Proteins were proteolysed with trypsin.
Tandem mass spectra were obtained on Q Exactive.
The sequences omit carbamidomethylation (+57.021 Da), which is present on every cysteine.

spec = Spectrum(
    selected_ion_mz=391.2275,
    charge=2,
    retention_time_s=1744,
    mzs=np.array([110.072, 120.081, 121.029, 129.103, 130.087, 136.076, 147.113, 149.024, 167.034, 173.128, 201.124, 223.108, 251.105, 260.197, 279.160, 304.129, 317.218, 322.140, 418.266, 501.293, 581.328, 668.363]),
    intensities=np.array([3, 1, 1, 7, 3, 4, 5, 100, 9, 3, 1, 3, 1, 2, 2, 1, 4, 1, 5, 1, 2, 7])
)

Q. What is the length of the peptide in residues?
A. The peptide is 7 residues long.

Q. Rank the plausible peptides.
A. LSYTGLK 0.99

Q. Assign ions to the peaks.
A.
- y1-H2O+, 129.103
- y1-NH3+, 130.087
- imm. Y, 136.076
- y1+, 147.113
- a2+, 173.128
- b2+, 201.124
- y2+, 260.197
- internal YTG-H2O, 304.129
- y3+, 317.218
- internal YTG, 322.140
- y4+, 418.266
- y5+, 581.328
- y6+, 668.363

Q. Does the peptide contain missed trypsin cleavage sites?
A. None present.

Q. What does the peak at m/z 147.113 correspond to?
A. Ion: y1+. m/z: 147.113. Corresponds to the last residue (K), charge 1+.

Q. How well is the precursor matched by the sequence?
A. Using the theoretical m/z of 391.2264, one obtains an error of +2.9 ppm.